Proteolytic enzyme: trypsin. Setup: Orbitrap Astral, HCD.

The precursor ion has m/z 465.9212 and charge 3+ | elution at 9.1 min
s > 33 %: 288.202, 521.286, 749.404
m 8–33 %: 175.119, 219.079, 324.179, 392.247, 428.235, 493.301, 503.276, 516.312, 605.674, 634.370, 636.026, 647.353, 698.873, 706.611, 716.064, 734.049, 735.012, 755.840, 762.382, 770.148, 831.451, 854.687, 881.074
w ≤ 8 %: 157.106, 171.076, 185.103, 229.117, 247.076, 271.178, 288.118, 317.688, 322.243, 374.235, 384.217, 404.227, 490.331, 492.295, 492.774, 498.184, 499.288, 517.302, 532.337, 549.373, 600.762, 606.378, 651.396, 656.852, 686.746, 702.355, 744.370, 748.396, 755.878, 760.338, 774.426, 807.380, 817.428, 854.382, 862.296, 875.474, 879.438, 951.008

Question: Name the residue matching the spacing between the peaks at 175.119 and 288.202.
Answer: The residue mass of leucine or isoleucine (L/I) is 113.084, which matches the gap of 113.083.

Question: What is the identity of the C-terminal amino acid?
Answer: Arginine, symbol R.

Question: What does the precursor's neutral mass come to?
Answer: Applying (m/z − 1.00728) × 3 yields 1394.742 Da.

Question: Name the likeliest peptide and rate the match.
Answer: {"(+304.21)-SELDMLDIR": "almost certain, 99%"}

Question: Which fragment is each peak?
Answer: y(1)-H2O+ = 157.106; y(1)+ = 175.119; int DM-CO = 219.079; int LD = 229.117; int DM = 247.076; y(2)-NH3+ = 271.178; y(2)+ = 288.202; y(5)++ = 324.179; b(1)+ = 392.247; a(2)+ = 493.301; y(4)-NH3+ = 499.288; b(2)-H2O+ = 503.276; y(4)+ = 516.312; b(2)+ = 521.286; a(3)+ = 606.378; b(3)+ = 634.370; y(5)+ = 647.353; y(6)-H2O+ = 744.370; b(4)+ = 749.404; y(6)+ = 762.382; y(7)+ = 875.474

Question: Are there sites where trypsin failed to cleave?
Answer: None were missed.

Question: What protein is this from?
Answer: Annexin A6 (ANXA6, P08133), residues 282 to 290.

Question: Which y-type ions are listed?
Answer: y1, y2, y4, y5, y6 and y7.